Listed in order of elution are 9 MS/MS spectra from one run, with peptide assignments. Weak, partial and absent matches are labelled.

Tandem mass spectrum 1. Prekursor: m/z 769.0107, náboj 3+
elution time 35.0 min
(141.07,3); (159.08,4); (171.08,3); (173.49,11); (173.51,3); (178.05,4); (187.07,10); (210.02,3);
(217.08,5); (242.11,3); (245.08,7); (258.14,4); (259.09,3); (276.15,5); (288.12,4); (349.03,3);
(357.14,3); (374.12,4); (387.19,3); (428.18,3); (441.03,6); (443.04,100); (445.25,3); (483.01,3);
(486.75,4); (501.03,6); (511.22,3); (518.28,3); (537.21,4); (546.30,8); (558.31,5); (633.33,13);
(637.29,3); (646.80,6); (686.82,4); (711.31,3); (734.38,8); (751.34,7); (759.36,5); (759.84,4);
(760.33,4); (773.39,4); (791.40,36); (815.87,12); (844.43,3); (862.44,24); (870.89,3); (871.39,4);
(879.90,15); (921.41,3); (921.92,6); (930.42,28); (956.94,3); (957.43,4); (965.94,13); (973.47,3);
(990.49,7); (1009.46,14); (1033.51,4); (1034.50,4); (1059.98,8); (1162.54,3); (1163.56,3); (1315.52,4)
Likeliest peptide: GETSATQEETSTAQAGTSTAQAR and a sodium ion in place of a proton (+21.982 Da), position not fixed by the fragments
Est. probability: 0.90
Measured neutral mass: 2304.010 Da
Peaks accounted for: 159.08 -> a2; 187.07 -> b2; 288.12 -> b3; 357.14 -> b4-H2O; 428.18 -> b5-H2O; 445.25 -> y4; 486.75 -> y10-H2O 2+; 546.30 -> y5; 633.33 -> y6; 734.38 -> y7; 751.34 -> y15 2+; 773.39 -> y8-H2O; 791.40 -> y8; 815.87 -> y16 2+; 844.43 -> y9-H2O; 862.44 -> y9; 870.89 -> y17-H2O 2+; 871.39 -> y17-NH3 2+; 879.90 -> y17 2+; 921.41 -> y18-H2O 2+; 921.92 -> y18-NH3 2+; 930.42 -> y18 2+; 956.94 -> y19-H2O 2+; 957.43 -> y19-NH3 2+; 965.94 -> y19 2+; 973.47 -> y10-NH3; 990.49 -> y10; 1009.46 -> y20 2+; 1059.98 -> y21 2+; 1315.52 -> b13

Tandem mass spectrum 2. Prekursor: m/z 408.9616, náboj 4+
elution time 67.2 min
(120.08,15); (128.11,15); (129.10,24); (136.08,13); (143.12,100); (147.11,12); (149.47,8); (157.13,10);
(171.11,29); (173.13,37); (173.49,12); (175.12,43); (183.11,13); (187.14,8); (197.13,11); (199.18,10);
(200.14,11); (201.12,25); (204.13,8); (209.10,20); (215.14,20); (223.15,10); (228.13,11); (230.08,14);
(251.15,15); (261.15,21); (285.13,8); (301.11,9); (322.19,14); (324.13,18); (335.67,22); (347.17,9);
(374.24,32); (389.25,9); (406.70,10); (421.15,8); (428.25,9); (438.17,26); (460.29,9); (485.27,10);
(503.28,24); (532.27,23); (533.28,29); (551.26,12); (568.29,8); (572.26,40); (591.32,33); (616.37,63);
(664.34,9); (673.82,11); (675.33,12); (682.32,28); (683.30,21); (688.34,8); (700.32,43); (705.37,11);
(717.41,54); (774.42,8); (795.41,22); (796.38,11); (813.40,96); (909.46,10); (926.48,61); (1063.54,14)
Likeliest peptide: VAVNDAHLLQYN[Ammonia-loss]HR
Est. probability: 0.70
Measured neutral mass: 1631.817 Da
Peaks accounted for: 136.08 -> imm(Y); 143.12 -> a2; 171.11 -> b2; 175.12 -> y1; 209.10 -> internal AH; 223.15 -> internal HL-CO; 230.08 -> internal ND; 251.15 -> internal HL; 301.11 -> internal NDA; 322.19 -> internal AHL; 324.13 -> internal DAH; 438.17 -> internal NDAH; 532.27 -> y8 2+; 572.26 -> y4; 673.82 -> y11-NH3 2+; 682.32 -> y11 2+; 700.32 -> y5; 796.38 -> y6-NH3; 813.40 -> y6; 909.46 -> y7-NH3; 926.48 -> y7; 1063.54 -> y8

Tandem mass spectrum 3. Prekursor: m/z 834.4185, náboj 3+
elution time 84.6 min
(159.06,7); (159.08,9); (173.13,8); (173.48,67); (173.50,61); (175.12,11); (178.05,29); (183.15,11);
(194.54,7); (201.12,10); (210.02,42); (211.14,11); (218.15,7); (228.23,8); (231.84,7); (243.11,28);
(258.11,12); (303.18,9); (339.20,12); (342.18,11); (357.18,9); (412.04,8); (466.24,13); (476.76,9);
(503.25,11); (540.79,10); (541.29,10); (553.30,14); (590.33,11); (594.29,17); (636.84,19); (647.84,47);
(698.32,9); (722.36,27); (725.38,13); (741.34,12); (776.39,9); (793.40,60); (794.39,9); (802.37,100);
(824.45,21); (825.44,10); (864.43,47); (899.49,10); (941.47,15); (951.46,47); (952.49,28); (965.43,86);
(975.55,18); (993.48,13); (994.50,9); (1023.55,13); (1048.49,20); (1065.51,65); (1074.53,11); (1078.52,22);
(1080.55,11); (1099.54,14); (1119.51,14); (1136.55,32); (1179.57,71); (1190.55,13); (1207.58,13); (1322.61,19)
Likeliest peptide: PLQKEEVQAGVDAANSAAQQYQR
Est. probability: 0.99
Modified residues: none
Calculated mass: 2500.2306 Da
Measured neutral mass: 2500.234 Da
Specificity: one end was not made by the enzyme
Peaks accounted for: 159.08 -> internal SA; 175.12 -> y1; 183.15 -> a2; 211.14 -> b2; 258.11 -> internal DAA; 303.18 -> y2; 339.20 -> b3; 357.18 -> internal EVQ; 466.24 -> y3; 476.76 -> b8 2+; 540.79 -> b10 2+; 541.29 -> b10 2+ iso1; 590.33 -> b11 2+; 594.29 -> y4; 647.84 -> b12 2+; 722.36 -> y5; 725.38 -> b6; 793.40 -> y6; 824.45 -> b7; 864.43 -> y7; 951.46 -> y8; 1023.55 -> b9; 1048.49 -> y9-NH3; 1065.51 -> y9; 1080.55 -> b10; 1119.51 -> y10-NH3; 1136.55 -> y10; 1190.55 -> y11-NH3; 1207.58 -> y11; 1322.61 -> y12

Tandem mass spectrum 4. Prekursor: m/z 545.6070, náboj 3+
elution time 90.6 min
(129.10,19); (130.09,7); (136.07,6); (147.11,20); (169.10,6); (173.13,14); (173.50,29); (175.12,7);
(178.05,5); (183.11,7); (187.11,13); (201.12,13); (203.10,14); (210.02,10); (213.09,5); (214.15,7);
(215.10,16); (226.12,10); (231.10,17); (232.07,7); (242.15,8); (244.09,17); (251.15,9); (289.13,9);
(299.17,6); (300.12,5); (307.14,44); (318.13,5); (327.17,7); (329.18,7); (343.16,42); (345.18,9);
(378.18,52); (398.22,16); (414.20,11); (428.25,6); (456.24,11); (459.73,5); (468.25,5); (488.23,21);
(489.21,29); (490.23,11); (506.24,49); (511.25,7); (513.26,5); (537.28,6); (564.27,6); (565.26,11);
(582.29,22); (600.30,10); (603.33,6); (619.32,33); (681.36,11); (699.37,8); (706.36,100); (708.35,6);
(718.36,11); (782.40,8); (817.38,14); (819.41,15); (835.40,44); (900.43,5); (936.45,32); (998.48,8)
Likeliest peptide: VN[Deamidated]QIGSVTESLQAC[Carbamidomethyl]K
Est. probability: 0.50
Other possibilities: VN[Deamidated]QIGSVTESIQAC[Carbamidomethyl]K [0.50]
Mass alone cannot separate the I and L versions.
Measured neutral mass: 1633.799 Da
Peaks accounted for for the first candidate: 129.10 -> y1-H2O; 130.09 -> y1-NH3; 147.11 -> y1; 173.13 -> internal VT-CO; 183.11 -> internal VT-H2O; 187.11 -> a2; 201.12 -> internal VT; 203.10 -> internal TE-CO; 213.09 -> internal TE-H2O; 214.15 -> internal QI-CO; 215.10 -> b2; 231.10 -> internal TE; 232.07 -> internal AC[Carbamidomethyl]; 242.15 -> internal QI; 244.09 -> internal N[Deamidated]Q; 289.13 -> y2-H2O; 299.17 -> internal QIG; 300.12 -> internal TES-H2O; 307.14 -> y2; 318.13 -> internal TES; 329.18 -> internal SLQ; 343.16 -> b3; 345.18 -> internal GSVT; 378.18 -> y3; 414.20 -> internal N[Deamidated]QIG; 428.25 -> a4; 456.24 -> b4; 459.73 -> y8-H2O 2+; 488.23 -> y4-H2O; 489.21 -> y4-NH3; 506.24 -> y4; 513.26 -> b5; 582.29 -> b6-H2O; 600.30 -> b6; 619.32 -> y5; 681.36 -> b7-H2O; 699.37 -> b7; 706.36 -> y6; 782.40 -> b8-H2O; 817.38 -> y7-H2O; 835.40 -> y7; 936.45 -> y8; 998.48 -> b10-H2O

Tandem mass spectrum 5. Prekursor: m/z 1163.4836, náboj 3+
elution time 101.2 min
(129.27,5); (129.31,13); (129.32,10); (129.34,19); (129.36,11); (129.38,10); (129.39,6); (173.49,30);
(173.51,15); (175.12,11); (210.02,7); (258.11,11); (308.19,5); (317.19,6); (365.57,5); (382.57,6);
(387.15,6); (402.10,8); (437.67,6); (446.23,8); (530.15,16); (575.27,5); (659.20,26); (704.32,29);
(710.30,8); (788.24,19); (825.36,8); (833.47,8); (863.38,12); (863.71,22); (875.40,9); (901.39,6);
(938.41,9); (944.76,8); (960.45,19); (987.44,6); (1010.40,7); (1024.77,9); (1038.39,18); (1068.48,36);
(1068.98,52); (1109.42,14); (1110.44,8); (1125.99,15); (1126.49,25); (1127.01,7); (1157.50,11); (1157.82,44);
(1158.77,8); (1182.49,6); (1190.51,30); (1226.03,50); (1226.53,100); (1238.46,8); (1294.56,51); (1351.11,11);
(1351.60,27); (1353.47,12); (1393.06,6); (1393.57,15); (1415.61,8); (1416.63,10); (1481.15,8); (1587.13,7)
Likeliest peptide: C[Pyro-carbamidomethyl]EEQEELHAEDSEGLTTQWREEDEEEAAR
Est. probability: 0.70
Measured neutral mass: 3487.429 Da
Peaks accounted for: 175.12 -> y1; 258.11 -> internal EQ; 317.19 -> y3; 387.15 -> internal EEQ; 402.10 -> b3; 446.23 -> y4; 530.15 -> b4; 575.27 -> y5; 659.20 -> b5; 704.32 -> y6; 710.30 -> y11 2+; 788.24 -> b6; 875.40 -> y14 2+; 960.45 -> y16 2+; 1038.39 -> b8; 1068.48 -> y18 2+; 1068.98 -> y18 2+ iso1; 1109.42 -> b9; 1125.99 -> y19 2+; 1126.49 -> y19 2+ iso1; 1157.82 -> parent-NH3 3+; 1190.51 -> y20 2+; 1226.03 -> y21 2+; 1226.53 -> y21 2+ iso1; 1238.46 -> b10; 1294.56 -> y22 2+; 1351.11 -> y23 2+; 1353.47 -> b11; 1393.06 -> b23 2+; 1393.57 -> b23 2+ iso1; 1415.61 -> y24 2+

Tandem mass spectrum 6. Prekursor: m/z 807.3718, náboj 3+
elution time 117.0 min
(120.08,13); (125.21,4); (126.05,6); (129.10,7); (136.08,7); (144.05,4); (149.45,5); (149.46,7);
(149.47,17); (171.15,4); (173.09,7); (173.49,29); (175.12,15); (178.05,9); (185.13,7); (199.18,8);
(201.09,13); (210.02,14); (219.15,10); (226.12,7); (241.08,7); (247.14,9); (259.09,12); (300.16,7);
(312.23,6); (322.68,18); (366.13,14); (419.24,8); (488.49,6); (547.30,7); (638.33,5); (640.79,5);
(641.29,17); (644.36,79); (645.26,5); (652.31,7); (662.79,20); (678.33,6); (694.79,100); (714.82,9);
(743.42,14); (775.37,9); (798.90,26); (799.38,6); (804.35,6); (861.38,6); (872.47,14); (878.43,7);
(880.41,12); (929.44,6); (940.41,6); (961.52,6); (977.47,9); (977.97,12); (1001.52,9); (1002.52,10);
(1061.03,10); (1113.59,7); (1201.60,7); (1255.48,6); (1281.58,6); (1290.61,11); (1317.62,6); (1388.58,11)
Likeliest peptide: AEVSGDSSGALEGEEEEVPQLMR isolated at M+1
Est. probability: 0.90
Modified residues: none
Calculated mass: 2418.0857 Da
Measured neutral mass: 2419.094 Da (M+1 peak)
Peaks accounted for: 173.09 -> a2; 175.12 -> y1; 201.09 -> b2; 300.16 -> b3; 322.68 -> y5 2+; 419.24 -> y3; 547.30 -> y4; 644.36 -> y5; 714.82 -> y12-NH3 2+; 743.42 -> y6; 872.47 -> y7; 878.43 -> y16-H2O 2+; 1001.52 -> y8; 1002.52 -> y8 iso1

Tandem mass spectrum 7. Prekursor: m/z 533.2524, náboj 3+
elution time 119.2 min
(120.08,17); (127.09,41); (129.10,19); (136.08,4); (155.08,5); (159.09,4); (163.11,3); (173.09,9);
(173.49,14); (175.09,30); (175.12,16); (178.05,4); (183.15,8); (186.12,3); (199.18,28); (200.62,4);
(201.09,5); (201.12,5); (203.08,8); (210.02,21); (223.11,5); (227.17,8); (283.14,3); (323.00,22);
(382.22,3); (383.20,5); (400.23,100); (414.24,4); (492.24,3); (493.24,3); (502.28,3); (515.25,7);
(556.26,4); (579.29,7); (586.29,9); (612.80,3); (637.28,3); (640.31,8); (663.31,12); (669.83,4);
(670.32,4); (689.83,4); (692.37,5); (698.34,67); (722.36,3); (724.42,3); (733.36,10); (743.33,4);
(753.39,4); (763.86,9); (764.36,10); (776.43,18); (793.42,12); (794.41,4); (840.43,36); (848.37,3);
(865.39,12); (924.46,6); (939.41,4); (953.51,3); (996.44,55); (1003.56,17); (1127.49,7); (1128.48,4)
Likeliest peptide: AMGNLQIDFADPQR plus a sodium ion in place of a proton (+21.982 Da), site not determined
Est. probability: 0.90
Measured neutral mass: 1596.735 Da
Peaks accounted for: 120.08 -> imm(F); 175.09 -> a2; 175.12 -> y1; 200.62 -> y3 2+; 203.08 -> b2; 382.22 -> y3-H2O; 383.20 -> y3-NH3; 400.23 -> y3; 492.24 -> y8 2+; 515.25 -> y4; 556.26 -> y9 2+; 586.29 -> y5; 612.80 -> y10 2+; 669.83 -> y11 2+; 689.83 -> y12-NH3 2+; 698.34 -> y12 2+; 733.36 -> y6; 763.86 -> y13 2+; 764.36 -> y13 2+ iso1; 848.37 -> b8-NH3; 865.39 -> b8

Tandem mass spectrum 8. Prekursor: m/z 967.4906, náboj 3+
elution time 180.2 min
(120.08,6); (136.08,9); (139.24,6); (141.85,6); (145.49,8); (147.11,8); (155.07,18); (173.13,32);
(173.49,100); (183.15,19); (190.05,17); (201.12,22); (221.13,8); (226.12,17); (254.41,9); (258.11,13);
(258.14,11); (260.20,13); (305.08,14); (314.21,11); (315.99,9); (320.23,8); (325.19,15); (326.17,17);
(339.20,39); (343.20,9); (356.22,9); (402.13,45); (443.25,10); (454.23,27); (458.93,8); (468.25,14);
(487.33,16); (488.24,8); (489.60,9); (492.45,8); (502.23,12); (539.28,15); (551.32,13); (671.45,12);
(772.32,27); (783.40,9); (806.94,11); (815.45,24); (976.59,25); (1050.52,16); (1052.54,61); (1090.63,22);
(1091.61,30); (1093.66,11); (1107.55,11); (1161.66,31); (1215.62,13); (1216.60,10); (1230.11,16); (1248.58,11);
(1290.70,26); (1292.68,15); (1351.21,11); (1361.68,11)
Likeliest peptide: TVLELMNPEAQLPQVYPFAADLYQK plus a sodium ion in place of a proton (+21.982 Da), site not determined
Est. probability: 0.40
Measured neutral mass: 2899.450 Da
Peaks accounted for: 120.08 -> imm(F); 136.08 -> imm(Y); 147.11 -> y1; 173.13 -> a2; 201.12 -> b2; 258.11 -> internal AAD; 258.14 -> y2-NH3; 314.21 -> b3; 325.19 -> internal PQV; 339.20 -> internal QLP; 356.22 -> internal LEL; 443.25 -> b4; 502.23 -> internal PFAAD; 551.32 -> y4; 783.40 -> b7-H2O; 1050.52 -> y18 2+; 1052.54 -> y9; 1107.55 -> y19 2+; 1215.62 -> y10; 1248.58 -> b11; 1361.68 -> b12

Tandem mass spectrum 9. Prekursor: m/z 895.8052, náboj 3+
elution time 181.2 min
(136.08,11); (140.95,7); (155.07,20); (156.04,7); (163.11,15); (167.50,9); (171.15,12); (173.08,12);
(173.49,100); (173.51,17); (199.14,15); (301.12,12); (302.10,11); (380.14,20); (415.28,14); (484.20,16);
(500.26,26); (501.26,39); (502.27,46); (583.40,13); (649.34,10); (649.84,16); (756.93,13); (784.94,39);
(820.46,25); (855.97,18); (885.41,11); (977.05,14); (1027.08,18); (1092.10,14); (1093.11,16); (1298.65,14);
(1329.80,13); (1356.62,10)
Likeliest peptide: N[Deamidated]GESIMVELAAGPFENAEKLPVVIR isolated at M+1
Est. probability: 0.90
Modified residues: deamidation on N1
Calculated mass: 2683.3891 Da
Measured neutral mass: 2684.394 Da (M+1 peak)
Peaks accounted for: 302.10 -> b3; 484.20 -> b5-H2O; 583.40 -> y5; 784.94 -> y14 2+; 820.46 -> y15 2+; 855.97 -> y16 2+; 977.05 -> y18 2+; 1092.10 -> y20 2+

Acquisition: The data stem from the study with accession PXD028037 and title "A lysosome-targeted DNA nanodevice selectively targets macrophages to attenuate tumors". The sample derives from Mus musculus. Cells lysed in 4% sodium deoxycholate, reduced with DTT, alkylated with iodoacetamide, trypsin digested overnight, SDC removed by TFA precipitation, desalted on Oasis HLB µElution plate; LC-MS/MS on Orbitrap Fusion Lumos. The protease used was trypsin. Instrument: Orbitrap Fusion Lumos, HCD.